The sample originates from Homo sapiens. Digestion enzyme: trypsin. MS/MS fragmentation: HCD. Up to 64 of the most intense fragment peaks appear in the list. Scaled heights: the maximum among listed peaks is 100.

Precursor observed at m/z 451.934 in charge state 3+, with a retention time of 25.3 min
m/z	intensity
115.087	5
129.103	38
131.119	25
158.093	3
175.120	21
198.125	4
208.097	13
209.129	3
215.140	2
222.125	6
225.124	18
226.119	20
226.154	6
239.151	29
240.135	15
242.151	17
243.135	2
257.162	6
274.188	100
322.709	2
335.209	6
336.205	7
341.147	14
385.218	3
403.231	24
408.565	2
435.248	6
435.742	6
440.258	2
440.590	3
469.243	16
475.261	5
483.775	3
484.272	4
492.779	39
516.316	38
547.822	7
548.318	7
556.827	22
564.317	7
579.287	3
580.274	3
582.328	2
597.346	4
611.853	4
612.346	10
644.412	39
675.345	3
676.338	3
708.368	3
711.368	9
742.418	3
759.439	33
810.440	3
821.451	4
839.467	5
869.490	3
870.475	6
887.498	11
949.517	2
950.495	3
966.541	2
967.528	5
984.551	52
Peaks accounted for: y1-NH3 at 158.093, y1 at 175.120, int. PQ-CO at 198.125, int. LE-CO at 215.140, b2-NH3 at 225.124, int. PQ at 226.119, int. KP at 226.154, b2 at 242.151, int. LE at 243.135, y2-NH3 at 257.162, y2 at 274.188, y5++ at 322.709, int. PQD at 341.147, y3-H2O at 385.218, y3 at 403.231, y7-H2O++ at 435.248, y7-NH3++ at 435.742, int. KPQD at 469.243, y8-H2O++ at 483.775, y8++ at 492.779, y4 at 516.316, y9-H2O++ at 547.822, y9-NH3++ at 548.318, y9++ at 556.827, int. PQDKL at 582.328, y10-H2O++ at 611.853, y10-NH3++ at 612.346, y5 at 644.412, int. PQDKLE at 711.368, y6-NH3 at 742.418, y6 at 759.439, b7-NH3 at 821.451, y7-H2O at 869.490, y7-NH3 at 870.475, y7 at 887.498, y8-H2O at 966.541, y8-NH3 at 967.528, y8 at 984.551
Assignment: LQKPQDKLEVR, 0.99
Modified residues: none; Molecular formula: C59H104N18O18; Explained intensity: 74%; Backbone bonds with an ion: 9 of 10; Source protein: Phospholipase B1, membrane-associated (PLB1, Q6P1J6); Species: Homo sapiens; Measured neutral mass: 1352.780 Da; Order not shown by the fragments: L1-Q2